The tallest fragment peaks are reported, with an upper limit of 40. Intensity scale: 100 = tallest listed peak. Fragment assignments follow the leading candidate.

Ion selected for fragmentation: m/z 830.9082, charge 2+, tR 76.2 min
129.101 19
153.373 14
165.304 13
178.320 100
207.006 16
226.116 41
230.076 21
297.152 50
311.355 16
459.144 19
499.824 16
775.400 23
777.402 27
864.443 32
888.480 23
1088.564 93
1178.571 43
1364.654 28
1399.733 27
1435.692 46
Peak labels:
129.101,y1-H2O
226.116,b2
297.152,b3
777.402,y7
864.443,y8
1178.571,y10
1364.654,y11
1435.692,y12
What it could be:
#1 PQAWWQSPLAYADK - 90%
Modified residues: none
Precursor error: -1.6 ppm
Explained intensity: 43%
Bond coverage: 5 of 13
Measured neutral mass: 1659.802 Da

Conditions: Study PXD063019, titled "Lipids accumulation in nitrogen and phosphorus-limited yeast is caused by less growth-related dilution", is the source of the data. Species listed for the study: Yarrowia lipolytica and Rhodotorula toruloides. Protease for the digest: trypsin. Fragmentation | HCD.